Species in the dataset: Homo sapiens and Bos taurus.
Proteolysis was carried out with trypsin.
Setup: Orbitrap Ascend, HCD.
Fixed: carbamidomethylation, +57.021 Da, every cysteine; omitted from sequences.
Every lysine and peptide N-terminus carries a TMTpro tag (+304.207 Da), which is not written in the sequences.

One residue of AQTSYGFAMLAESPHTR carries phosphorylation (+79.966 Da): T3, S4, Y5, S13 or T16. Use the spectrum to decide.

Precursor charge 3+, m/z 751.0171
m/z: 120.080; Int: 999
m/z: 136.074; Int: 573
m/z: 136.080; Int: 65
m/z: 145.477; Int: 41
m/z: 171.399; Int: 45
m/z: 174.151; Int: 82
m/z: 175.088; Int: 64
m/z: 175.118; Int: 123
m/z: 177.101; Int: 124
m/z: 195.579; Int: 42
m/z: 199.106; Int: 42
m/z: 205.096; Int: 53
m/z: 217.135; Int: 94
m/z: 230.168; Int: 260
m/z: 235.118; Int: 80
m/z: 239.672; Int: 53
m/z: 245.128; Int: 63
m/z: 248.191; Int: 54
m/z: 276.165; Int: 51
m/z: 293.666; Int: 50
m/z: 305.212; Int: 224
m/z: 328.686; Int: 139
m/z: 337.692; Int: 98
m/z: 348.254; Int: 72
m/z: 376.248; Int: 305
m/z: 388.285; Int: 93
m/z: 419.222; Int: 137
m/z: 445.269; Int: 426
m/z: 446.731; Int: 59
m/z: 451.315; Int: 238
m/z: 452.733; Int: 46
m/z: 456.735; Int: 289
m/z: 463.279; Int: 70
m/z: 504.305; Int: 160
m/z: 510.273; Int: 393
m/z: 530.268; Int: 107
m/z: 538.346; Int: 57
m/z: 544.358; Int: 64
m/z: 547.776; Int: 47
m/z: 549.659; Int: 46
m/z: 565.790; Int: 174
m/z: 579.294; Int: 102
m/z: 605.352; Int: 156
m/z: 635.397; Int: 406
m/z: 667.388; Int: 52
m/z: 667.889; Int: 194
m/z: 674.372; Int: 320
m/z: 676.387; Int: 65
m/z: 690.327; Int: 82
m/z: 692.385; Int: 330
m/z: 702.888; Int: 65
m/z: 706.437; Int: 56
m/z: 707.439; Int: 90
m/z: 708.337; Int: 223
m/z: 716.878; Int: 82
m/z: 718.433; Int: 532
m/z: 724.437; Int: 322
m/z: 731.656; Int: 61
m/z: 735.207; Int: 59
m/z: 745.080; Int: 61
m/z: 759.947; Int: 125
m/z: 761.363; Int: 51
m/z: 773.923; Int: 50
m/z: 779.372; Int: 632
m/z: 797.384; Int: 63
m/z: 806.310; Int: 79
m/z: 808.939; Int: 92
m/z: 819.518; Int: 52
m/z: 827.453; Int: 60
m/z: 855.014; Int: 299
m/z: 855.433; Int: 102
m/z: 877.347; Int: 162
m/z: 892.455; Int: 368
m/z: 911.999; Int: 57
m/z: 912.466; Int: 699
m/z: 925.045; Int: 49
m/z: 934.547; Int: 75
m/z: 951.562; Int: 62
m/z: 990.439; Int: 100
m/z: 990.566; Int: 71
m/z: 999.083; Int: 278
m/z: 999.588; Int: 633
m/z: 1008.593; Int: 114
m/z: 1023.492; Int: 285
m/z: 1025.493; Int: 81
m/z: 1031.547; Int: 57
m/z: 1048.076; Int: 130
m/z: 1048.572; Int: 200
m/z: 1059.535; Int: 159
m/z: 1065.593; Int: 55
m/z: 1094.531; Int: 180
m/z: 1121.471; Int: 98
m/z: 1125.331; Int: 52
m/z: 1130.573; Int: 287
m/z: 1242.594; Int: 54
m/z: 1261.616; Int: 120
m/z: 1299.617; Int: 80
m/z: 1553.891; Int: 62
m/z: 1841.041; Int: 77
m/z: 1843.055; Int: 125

Localized to S13: AQTSYGFAMLAES[Phospho]PHTR. Agreement with y_2 at 276.165 and y_4 at 510.273 is found for S13 but not for T16. Agreement with y_7 at 877.347, b_6 at 912.466 and b_8 at 1130.573 is found for S13 but not for Y5. Compatible with b_4 at 692.385, b_6 at 912.466 and b_8 at 1130.573: S13. Not compatible: S4.

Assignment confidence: secure
What each peak is: {"120.08": "imm(F)", "136.07": "imm(Y)", "175.12": "y_1", "177.10": "GF-CO internal", "205.10": "GF internal", "217.14": "ML-CO internal", "235.12": "PH internal", "245.13": "ML internal", "276.17": "y_2", "305.21": "tag ion", "348.25": "a_1", "376.25": "b_1", "446.73": "y_8-H3PO4++", "504.31": "b_2", "510.27": "y_4", "547.78": "y_10-H3PO4++", "579.29": "y_5-H3PO4", "605.35": "b_3", "674.37": "b_4-H2O", "692.39": "b_4", "708.34": "y_6-H3PO4", "779.37": "y_7-H3PO4", "806.31": "y_6", "877.35": "y_7", "892.46": "y_8-H3PO4", "912.47": "b_6", "990.44": "y_8", "1023.49": "y_9-H3PO4", "1059.54": "b_7", "1094.53": "y_10-H3PO4", "1121.47": "y_9", "1130.57": "b_8", "1261.62": "b_9"}